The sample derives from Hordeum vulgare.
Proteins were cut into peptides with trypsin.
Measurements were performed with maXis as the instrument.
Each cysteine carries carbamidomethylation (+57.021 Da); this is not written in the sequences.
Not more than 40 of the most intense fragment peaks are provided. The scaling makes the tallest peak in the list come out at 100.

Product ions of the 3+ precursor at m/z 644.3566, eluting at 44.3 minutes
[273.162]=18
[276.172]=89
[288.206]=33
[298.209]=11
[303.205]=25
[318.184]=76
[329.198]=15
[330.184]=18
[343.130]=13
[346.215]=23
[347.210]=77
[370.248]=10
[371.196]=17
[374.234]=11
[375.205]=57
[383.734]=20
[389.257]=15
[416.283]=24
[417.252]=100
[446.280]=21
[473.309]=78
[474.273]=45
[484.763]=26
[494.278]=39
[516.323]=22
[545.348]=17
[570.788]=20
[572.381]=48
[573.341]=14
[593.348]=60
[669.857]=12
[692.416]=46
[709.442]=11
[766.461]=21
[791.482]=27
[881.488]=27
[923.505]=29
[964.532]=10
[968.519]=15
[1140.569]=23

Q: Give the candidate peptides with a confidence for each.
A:
1) FKAFVVVGDSN(+0.98)GHVGLGVK - 99%

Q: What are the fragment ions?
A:
- b2, 276.172
- y3, 303.205
- int(AFV), 318.184
- b3-H2O, 329.198
- b3-NH3, 330.184
- int(FVV), 346.215
- b3, 347.210
- int(VVGD), 371.196
- y8^2, 383.734
- int(AFVV), 417.252
- int(KAFV), 446.280
- y5, 473.309
- y10^2, 484.763
- b4, 494.278
- y12^2, 570.788
- y6, 572.381
- b5, 593.348
- y14^2, 669.857
- b6, 692.416
- y7, 709.442
- y8, 766.461
- b7, 791.482
- y9, 881.488
- y10, 968.519
- y12, 1140.569

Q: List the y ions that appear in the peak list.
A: y3, y5, y6, y7, y8, y9, y10, y12 and y14.

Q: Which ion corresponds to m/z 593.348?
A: The signal at m/z 593.348 corresponds to b5, namely the first 5 residues (FKAFV), charge 1+.